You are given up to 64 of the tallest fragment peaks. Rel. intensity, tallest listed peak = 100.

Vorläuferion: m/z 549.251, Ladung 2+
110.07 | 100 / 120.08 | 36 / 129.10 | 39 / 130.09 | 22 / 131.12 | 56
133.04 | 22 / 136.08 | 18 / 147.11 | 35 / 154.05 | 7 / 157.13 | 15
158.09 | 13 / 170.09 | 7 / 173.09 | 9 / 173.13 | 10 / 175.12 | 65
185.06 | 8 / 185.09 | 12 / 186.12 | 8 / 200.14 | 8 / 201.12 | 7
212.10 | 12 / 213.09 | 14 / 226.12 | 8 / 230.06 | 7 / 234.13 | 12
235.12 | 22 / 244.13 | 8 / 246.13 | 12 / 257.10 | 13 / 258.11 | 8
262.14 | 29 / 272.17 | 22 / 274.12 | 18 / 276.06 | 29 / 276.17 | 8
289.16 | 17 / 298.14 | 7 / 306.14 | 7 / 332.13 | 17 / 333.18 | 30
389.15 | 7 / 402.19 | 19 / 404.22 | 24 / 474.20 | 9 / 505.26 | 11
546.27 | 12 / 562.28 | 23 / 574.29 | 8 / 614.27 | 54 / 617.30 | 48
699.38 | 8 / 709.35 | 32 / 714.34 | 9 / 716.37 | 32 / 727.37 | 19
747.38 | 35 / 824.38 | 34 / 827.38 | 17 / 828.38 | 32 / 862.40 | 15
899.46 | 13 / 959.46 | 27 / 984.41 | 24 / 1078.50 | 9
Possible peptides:
1. IC[+57.0215]DFGTAADK - confident
PTMs: carbamidomethylation on C2
Elemental formula: C46H72N12O17S
Calculated mass: 1096.4859 Da
Intensity explained: 31%
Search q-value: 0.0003
Order taken from the database: none
Ion assignments: 120.08: immonium F, 129.10: y1-H2O, 130.09: y1-NH3, 133.04: immonium C(cam), 147.11: y1, 244.13: y2-H2O, 246.13: a2, 258.11: int AAD, 262.14: y2, 274.12: b2, 333.18: y3, 389.15: b3, 404.22: y4, 505.26: y5, 562.28: y6, 709.35: y7, 824.38: y8, 984.41: y9

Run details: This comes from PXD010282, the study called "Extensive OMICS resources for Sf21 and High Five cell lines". Species listed for the study: Spodoptera frugiperda and Trichoplusia ni. Conditions of this sample: strain: Sf21; material: cells; extract: tryptic peptides, high pH reversed-phase prefractionated; method: MaxQuant Andromeda peak list, HCD FTMS. Protein cleavage by trypsin. Processing: isotope clusters collapsed and converted to charge 1; other peaks left as measured.